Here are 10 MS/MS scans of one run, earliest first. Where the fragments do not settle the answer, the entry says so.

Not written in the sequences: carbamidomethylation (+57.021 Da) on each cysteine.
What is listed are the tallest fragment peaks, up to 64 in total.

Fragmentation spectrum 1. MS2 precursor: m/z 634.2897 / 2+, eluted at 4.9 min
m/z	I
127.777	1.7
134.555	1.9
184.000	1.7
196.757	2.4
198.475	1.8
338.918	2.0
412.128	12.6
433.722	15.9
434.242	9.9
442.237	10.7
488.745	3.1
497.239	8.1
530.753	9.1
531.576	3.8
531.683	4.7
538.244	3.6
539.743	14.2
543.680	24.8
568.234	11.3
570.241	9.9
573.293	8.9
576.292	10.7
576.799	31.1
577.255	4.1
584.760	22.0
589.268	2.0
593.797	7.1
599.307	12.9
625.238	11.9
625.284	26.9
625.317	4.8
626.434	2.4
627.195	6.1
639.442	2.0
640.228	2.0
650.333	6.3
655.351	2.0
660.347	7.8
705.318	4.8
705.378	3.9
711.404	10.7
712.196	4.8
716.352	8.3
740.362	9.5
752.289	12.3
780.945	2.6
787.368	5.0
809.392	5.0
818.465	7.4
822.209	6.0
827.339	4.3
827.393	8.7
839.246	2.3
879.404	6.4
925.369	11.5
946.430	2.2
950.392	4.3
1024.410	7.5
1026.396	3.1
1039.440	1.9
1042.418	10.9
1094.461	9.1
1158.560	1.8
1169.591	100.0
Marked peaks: y5 at 573.293; y7 +SS[+79.9663] at 827.339; y9 +QS at 1042.418; y10++ +P at 570.241; b8 at 925.369; y9-H2O at 1024.410; b8-H3PO4 at 827.393; precursor-H2O++ at 625.284
Interpretation: KPQSSS[+79.9663]TEPAR 0.50; KPQSS[+79.9663]STEPAR 0.35; KPQS[+79.9663]SSTEPAR 0.10
The fragments leave the site open.
Observed mass: 1266.565 Da

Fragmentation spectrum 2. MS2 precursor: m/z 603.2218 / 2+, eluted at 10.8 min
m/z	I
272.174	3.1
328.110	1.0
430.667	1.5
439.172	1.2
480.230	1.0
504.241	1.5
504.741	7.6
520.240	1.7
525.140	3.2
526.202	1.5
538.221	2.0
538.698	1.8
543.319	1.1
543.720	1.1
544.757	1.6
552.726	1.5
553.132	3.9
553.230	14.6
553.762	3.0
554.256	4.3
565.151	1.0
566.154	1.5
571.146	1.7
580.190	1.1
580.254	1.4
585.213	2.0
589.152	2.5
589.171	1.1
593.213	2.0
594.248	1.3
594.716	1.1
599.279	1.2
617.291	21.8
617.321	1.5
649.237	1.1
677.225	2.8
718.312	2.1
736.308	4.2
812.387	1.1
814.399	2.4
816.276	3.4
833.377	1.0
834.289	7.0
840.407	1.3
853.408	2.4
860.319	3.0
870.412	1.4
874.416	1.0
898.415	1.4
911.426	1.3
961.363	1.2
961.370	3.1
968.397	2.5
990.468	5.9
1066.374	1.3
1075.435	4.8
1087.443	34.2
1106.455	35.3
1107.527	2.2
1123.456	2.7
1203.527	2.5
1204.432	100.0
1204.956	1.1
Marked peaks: y4 at 520.240; y5 +P at 617.291; y6 +Y[+79.9663] at 860.319; y6++ at 430.667; y7 +T at 961.363; y8++ +D at 538.698; b4 at 589.152; y5-H2O at 599.279; b3-H2O at 328.110; b4-H2O at 571.146; precursor-NH3++ at 594.716
Interpretation: EDTY[+79.9663]PEESR 0.90
Mods: phosphorylation on Y4 | Calculated mass: 1204.4285 Da | Observed mass: 1204.429 Da | Order not shown by the fragments: E6-R9

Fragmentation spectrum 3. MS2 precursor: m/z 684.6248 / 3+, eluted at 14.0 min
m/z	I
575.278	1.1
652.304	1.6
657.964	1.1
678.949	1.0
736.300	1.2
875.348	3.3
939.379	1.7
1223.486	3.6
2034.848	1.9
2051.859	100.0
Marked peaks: y9 at 1223.486; b12++ at 736.300; b14++ +YD at 875.348; b16++ +AG at 939.379; precursor-NH3+++ at 678.949; precursor at 2051.859
Interpretation: SGGQVRDEY[+79.9663]RQDYDAGR 0.75; SGGQVRDEYRQDY[+79.9663]DAGR 0.10
The fragments leave the site open.
Observed mass: 2050.853 Da

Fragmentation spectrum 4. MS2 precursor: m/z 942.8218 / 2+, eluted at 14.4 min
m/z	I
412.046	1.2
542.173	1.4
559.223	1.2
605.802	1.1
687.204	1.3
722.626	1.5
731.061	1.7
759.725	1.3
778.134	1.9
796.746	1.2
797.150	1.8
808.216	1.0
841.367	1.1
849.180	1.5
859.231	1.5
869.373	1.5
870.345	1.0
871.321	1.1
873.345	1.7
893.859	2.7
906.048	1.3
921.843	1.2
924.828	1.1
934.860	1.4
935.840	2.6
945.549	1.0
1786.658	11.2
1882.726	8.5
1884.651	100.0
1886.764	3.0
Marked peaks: b4 at 542.173; b12++ at 759.725; b5-H3PO4 at 559.223
Interpretation: KMS[+79.9663]DDEDDDEEEYGK 0.60
Observed mass: 1883.629 Da

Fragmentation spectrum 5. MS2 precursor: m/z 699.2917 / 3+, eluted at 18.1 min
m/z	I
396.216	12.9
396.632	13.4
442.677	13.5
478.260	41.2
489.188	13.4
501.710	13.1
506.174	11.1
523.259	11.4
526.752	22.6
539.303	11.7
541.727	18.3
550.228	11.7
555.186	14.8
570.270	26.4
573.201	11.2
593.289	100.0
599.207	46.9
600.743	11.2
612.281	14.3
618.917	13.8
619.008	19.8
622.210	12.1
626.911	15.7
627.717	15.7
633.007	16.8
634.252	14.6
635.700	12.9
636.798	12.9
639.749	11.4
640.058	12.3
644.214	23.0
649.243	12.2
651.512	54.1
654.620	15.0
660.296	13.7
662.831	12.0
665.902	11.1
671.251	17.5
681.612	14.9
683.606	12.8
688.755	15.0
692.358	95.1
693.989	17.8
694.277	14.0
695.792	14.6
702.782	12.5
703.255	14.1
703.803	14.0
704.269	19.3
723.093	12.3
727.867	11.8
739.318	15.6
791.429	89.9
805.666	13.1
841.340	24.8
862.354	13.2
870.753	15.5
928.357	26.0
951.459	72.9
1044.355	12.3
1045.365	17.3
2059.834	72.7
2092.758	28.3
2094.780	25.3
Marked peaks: y4 at 478.260; y5 +D at 593.289; y6 +V at 692.358; y7 +V at 791.429; y7++ at 396.216; y8 +C at 951.459; y9++ +T at 526.752; y10++ +S at 570.270; y15++ at 862.354; b9 at 1044.355; b10++ +T at 573.201; b11-H2O++ at 644.214
Interpretation: KEDDS[+79.9663]SQSSTCVVDTTTR 0.40; KEDDSS[+79.9663]QSSTCVVDTTTR 0.40; KEDDSSQS[+79.9663]STCVVDTTTR 0.10
The fragments leave the site open.
Observed mass: 2094.853 Da

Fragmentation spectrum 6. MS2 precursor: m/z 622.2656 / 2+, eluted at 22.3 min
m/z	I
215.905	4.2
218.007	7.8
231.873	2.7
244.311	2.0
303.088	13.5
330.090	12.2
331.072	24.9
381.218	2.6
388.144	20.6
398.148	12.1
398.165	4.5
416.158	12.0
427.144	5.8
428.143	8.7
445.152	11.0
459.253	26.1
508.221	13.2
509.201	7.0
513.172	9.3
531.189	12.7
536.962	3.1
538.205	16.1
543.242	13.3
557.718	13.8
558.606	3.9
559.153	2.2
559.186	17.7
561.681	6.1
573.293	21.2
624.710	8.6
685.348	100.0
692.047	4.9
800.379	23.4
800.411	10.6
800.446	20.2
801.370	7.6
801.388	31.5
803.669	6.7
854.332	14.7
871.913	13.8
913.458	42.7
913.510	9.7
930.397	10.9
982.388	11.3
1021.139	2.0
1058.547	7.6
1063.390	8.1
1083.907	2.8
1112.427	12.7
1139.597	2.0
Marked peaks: y4 at 459.253; y6 +PE at 685.348; y7 +D at 800.379; y8 +L at 913.458; b2 +Y[+79.9663]S at 331.072; b4 +LD at 559.186; a3 at 416.158
Interpretation: Y[+79.9663]SLDPENPTK 0.80; YS[+79.9663]LDPENPTK 0.05
The fragments leave the site open.
Observed mass: 1242.517 Da

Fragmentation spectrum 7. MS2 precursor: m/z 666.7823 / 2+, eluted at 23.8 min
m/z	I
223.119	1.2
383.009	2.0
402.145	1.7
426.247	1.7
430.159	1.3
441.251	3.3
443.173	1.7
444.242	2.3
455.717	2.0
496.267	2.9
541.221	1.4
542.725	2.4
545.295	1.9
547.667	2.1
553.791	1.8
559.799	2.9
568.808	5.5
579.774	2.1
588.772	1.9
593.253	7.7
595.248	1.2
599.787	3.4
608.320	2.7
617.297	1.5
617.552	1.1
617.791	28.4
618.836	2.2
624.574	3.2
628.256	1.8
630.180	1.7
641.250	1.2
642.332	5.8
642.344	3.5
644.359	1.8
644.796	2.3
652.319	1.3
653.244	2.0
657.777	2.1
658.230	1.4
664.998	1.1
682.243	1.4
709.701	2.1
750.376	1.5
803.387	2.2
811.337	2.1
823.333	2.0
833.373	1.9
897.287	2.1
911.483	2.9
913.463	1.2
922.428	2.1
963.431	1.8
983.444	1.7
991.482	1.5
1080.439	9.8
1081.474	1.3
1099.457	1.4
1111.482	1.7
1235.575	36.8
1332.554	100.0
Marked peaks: y4 at 545.295; y5 +P at 642.344; y7 +LS[+79.9663] at 922.428; y8-H3PO4 at 911.483; b4-H3PO4 at 426.247; b5-H3PO4 at 593.253; b7-H3PO4 at 803.387; precursor-H3PO4++ at 617.791; precursor-H2O++ at 657.777; precursor at 1332.554
Interpretation: S[+79.9663]RSLS[+79.9663]PICPR 0.95
Mods: phosphorylation on S1 and phosphorylation on S5 | Calculated mass: 1331.5458 Da | Observed mass: 1331.550 Da | Order not shown by the fragments: S1-S3, L4-S5, I7-R10

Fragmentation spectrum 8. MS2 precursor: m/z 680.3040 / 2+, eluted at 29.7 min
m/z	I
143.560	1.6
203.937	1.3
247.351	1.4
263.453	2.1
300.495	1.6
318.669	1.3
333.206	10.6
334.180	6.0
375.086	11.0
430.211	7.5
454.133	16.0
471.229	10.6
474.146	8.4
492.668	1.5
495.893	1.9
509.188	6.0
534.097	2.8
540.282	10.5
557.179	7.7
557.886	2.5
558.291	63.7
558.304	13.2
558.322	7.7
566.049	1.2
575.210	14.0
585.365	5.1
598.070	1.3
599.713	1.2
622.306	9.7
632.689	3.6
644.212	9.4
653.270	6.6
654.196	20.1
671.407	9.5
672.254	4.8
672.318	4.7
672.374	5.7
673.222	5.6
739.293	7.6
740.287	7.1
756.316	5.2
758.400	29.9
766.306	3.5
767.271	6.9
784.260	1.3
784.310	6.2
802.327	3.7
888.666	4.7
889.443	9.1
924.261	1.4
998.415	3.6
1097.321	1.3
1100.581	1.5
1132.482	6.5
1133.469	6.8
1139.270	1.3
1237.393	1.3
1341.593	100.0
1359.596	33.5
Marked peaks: y5 at 558.291; y7 +SL at 758.400; y8 +M at 889.443; y9 +Y[+79.9663] at 1132.482; b6 at 802.327; y5-H2O at 540.282; b3-NH3 at 454.133; b6-H2O at 784.310; VY[+79.9663]M internal at 474.146
Interpretation: QVY[+79.9663]MSLPQGEK 0.90
Mods: phosphorylation on Y3 | Calculated mass: 1358.5942 Da | Observed mass: 1358.593 Da | Order not shown by the fragments: Q1-V2, S5-L6, P7-K11

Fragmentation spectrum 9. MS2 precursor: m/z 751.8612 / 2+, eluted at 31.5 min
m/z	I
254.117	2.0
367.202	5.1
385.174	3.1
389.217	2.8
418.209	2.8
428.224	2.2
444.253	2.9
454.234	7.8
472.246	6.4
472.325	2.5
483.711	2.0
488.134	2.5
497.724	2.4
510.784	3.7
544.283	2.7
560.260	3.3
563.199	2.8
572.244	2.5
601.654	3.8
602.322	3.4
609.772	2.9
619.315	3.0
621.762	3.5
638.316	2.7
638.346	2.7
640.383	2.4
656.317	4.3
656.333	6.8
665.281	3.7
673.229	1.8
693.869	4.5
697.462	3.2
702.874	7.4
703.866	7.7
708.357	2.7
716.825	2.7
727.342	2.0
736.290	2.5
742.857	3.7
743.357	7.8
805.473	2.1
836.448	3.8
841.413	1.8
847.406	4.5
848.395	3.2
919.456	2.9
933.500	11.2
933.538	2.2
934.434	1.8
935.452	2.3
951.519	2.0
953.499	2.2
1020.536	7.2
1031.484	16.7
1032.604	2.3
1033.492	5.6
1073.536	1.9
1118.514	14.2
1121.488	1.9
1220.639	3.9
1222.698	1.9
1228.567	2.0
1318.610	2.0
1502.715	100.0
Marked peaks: y7 at 847.406; y8 +S at 934.434; y9 +P at 1031.484; y10 +S at 1118.514; y12 +SL at 1318.610; y13++ +P at 708.357; b5 at 472.246; b7 +PS at 656.317; y8-H3PO4 at 836.448; y9-H3PO4 at 933.500; y10-H3PO4 at 1020.536; y12-H3PO4 at 1220.639; b3-H2O at 254.117; b4-H2O at 367.202; b5-H2O at 454.234; b7-H2O at 638.316; b10-H3PO4 at 919.456; precursor-H3PO4++ at 702.874; precursor-H2O++ at 742.857; precursor-NH3++ at 743.357; precursor at 1502.715
Interpretation: SPSLSPSPPS[+79.9663]PLEK 0.98
Mods: phosphorylation on S10 | Calculated mass: 1501.7065 Da | Observed mass: 1501.708 Da | Order not shown by the fragments: S3-L4, P8-K14

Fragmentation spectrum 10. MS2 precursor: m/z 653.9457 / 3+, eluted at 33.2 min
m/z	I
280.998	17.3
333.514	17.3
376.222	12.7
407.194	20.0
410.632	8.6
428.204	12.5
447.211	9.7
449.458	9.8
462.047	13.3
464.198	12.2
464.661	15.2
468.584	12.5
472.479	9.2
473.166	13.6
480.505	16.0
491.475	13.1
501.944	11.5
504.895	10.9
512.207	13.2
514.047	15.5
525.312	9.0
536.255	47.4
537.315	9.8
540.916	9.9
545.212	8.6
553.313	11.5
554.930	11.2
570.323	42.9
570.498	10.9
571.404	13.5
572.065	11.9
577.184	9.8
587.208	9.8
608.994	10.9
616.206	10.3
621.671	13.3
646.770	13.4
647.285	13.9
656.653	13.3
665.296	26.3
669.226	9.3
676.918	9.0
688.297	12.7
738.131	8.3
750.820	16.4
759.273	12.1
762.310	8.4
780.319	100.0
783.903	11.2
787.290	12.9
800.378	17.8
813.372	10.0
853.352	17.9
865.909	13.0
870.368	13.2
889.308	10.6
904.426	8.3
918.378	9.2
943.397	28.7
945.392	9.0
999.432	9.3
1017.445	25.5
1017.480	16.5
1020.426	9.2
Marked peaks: y3 +QTK at 376.222; y4 +C at 536.255; y5 +E at 665.296; y6 +D at 780.319; y7 +Y at 943.397; b5 at 570.323; b7 +Y[+79.9663]G at 870.368; b8 +F at 1017.445; y5-H2O at 647.285; y6-H2O at 762.310; b7-NH3 at 853.352; b8-H2O at 999.432
Interpretation: QITQVY[+79.9663]GFYDECQTK 0.95; QIT[+79.9663]QVYGFYDECQTK 0.05
The fragments leave the site open.
Mods: phosphorylation on Y6 | Calculated mass: 1958.8121 Da | Observed mass: 1958.815 Da | Order not shown by the fragments: Q1-V5, Y6-G7, Q13-K15

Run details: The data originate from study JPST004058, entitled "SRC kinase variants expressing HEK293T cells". The sample originates from Homo sapiens. The digest was prepared with trypsin.